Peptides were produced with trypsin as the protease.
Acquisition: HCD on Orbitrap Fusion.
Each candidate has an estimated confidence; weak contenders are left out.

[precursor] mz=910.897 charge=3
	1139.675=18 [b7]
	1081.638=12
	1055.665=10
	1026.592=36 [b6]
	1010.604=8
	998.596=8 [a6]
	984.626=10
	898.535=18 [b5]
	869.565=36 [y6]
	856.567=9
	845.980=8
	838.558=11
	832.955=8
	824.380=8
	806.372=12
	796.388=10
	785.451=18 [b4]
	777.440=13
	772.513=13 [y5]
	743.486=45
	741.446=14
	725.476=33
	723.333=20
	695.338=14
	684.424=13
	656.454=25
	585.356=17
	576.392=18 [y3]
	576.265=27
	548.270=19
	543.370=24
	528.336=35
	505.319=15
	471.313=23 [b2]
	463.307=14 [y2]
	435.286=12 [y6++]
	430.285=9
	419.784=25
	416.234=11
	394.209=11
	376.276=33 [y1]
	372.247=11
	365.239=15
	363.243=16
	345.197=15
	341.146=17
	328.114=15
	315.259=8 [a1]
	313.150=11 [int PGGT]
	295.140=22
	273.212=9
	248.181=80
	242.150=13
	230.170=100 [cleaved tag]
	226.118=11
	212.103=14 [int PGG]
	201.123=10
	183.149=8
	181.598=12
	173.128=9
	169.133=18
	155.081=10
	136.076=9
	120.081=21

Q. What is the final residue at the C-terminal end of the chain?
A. That is lysine (K).

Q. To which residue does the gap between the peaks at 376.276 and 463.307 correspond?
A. Delta = 87.031; match: serine (S) (residue mass 87.032).

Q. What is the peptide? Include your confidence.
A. [+229.1629]-LQWQLQIPGGTVVLVPPVLSK[+229.1629]
Assignment confidence: secure

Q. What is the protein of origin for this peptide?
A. Immunoglobulin superfamily containing leucine-rich repeat protein 2 (Islr2, M0R4G0), residues 271 to 291.